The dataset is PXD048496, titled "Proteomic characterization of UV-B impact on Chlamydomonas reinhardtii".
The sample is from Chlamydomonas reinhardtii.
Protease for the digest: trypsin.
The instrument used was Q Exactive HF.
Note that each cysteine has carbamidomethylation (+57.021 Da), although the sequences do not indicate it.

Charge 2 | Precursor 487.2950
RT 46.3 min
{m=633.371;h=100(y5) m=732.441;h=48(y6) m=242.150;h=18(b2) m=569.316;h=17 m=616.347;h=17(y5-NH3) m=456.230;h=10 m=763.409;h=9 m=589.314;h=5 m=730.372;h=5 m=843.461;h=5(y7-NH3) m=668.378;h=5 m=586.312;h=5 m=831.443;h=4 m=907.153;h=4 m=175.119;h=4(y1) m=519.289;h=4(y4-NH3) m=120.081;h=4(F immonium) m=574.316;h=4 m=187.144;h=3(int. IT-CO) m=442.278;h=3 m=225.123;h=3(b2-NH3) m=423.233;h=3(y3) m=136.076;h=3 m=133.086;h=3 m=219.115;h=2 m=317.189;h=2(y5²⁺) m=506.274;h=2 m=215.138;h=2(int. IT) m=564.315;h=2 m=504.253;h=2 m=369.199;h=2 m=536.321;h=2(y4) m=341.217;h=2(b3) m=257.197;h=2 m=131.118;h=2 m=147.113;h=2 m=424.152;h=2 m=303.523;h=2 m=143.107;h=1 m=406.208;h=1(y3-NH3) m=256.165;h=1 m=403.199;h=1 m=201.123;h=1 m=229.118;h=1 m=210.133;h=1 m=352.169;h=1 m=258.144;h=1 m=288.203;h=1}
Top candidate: LQVPITFR - high
Theoretical neutral mass: 972.5757 Da
Backbone bonds with an ion: 5 of 7
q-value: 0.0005